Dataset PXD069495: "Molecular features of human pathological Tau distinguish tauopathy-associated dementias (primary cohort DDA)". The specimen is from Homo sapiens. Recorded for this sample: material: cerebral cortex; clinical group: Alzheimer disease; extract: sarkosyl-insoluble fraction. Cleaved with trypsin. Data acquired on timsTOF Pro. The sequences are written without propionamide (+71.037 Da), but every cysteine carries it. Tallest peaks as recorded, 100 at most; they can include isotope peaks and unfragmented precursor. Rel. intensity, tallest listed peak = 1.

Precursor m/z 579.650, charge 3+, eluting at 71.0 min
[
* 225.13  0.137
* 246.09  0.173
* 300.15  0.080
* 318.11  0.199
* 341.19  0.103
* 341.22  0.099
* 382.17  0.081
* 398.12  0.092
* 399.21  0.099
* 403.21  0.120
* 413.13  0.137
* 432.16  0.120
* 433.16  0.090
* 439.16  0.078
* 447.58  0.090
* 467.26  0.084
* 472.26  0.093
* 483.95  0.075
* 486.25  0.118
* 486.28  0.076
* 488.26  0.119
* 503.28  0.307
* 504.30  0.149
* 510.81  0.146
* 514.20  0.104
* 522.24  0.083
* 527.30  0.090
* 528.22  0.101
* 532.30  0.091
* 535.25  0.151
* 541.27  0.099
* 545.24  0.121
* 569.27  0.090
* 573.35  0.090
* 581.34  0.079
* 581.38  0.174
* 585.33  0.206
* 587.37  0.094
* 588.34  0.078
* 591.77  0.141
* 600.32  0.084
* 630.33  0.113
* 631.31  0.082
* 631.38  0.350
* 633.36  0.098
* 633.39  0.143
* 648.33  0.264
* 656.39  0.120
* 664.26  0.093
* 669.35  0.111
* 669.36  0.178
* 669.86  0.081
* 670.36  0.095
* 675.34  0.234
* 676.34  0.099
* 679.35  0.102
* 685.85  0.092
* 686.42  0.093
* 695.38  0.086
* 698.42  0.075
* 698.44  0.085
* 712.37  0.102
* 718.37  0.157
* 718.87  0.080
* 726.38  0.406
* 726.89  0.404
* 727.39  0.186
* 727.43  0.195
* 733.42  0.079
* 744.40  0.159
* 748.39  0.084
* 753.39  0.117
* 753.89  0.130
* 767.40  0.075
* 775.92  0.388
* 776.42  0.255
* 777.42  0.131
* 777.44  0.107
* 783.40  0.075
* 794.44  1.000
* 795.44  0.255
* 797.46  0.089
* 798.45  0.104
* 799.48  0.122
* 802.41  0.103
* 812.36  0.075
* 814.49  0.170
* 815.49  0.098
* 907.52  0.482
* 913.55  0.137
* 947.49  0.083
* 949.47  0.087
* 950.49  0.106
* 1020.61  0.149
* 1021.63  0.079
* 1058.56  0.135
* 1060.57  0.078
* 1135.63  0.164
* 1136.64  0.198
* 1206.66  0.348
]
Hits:
  SVVNMADLIYKDQLK, 0.99
Mods: none | Chemical formula: C77H129N19O24S | Monoisotopic mass: 1735.9179 Da | Intensity explained: 39% | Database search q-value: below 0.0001 | Protein match: Disintegrin and metalloproteinase domain-containing protein 22 (ADAM22, Q9P0K1) | Position in protein: 268-282
Matched peaks:
int. ADL 300.15
int. MAD 318.11
int. NMAD 432.16
y4-NH3 486.25
y4 503.28
y8²⁺ 510.81
y5 631.38
y11²⁺ 669.36
b12²⁺ 675.34
y12²⁺ 726.38
y12²⁺+i 726.89
y12²⁺+2i 727.39
y13-NH3²⁺ 767.40
y13²⁺ 775.92
y13²⁺+i 776.42
y6 794.44
y6+i 795.44
y7 907.52
y8 1020.61
y9 1135.63
y9+i 1136.64